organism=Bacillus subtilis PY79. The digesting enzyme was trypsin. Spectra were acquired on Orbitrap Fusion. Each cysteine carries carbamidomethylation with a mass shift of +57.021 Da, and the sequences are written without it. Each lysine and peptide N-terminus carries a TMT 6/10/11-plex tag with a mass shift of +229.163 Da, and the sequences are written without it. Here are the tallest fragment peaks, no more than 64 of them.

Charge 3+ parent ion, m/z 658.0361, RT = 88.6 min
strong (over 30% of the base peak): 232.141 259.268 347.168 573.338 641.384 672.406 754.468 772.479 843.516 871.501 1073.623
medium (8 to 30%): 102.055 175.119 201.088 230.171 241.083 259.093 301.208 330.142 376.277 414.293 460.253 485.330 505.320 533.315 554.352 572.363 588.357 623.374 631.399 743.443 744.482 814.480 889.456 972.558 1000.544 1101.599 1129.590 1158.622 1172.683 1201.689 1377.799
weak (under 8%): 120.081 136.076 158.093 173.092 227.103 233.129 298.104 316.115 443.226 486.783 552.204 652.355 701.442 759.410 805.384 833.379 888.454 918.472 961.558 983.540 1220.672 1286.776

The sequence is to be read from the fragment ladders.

With a charge of 3+, the precursor at m/z 658.0361 amounts to 1971.086 Da as a neutral molecule.

Reading from the C-terminal end, the y series starts at water plus a proton (19.018):
y1 175.119: +156.101 = R
y2 232.141: +57.022 = G
y3 347.168: +115.027 = tentatively D
y4 460.253: +113.085 = L/I
y5 573.338: +113.085 = L/I
y6 672.406: +99.068 = V
y7 743.443: +71.037 = A
y8 814.480: +71.037 = A
y9 871.501: +57.021 = G
y10 1000.544: +129.043 = E
y11 1129.590: +129.046 = E
Last y -> MH+ (whole peptide): 842.50 = residues left unassigned

Start at 1.007 (a proton) and follow the b series from the N-terminus:
b1 301.208: +300.201 = A with the terminal +229.16
b2 414.293: +113.085 = L/I
b3 485.330: +71.037 = A
b4 572.363: +87.033 = S
b6 772.479: +200.116 = a gap consistent with L/I + S, or T + V
b7 843.516: +71.037 = A
b8 972.558: +129.042 = E
b9 1101.599: +129.041 = E
b10 1158.622: +57.023 = G

These singly charged ions give only part of the sequence: ALAS{200.116}AEEGAAVLL{115.027}GR. Each L may be isoleucine.

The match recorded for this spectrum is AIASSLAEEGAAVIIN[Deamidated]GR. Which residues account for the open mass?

200.116 = SL (calculated 200.116)
115.027 = N[Deamidated] (calculated 115.027)
The peptide's calculated mass is 1971.084 Da.

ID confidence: high, 99%
What each peak is: [(232.14, "y2"), (843.52, "b7"), (772.48, "b6"), (641.38, "b5-H2O"), (754.47, "b6-H2O"), (347.17, "y3"), (871.50, "y9"), (672.41, "y6"), (573.34, "y5"), (972.56, "b8"), (460.25, "y4"), (230.17, "intact tag"), (743.44, "y7"), (485.33, "b3"), (572.36, "b4"), (414.29, "b2"), (201.09, "internal-AE"), (1158.62, "b10"), (1000.54, "y10"), (102.06, "imm E"), (744.48, "a6"), (814.48, "y8"), (330.14, "y3-NH3"), (241.08, "internal-EE-H2O"), (1101.60, "b9"), (301.21, "b1"), (554.35, "b4-H2O"), (175.12, "y1"), (259.09, "internal-EE"), (1129.59, "y11"), (316.12, "internal-EEG"), (443.23, "y4-NH3"), (298.10, "internal-EEG-H2O"), (173.09, "internal-AE-CO"), (158.09, "y1-NH3"), (652.36, "p-NH3^3+")]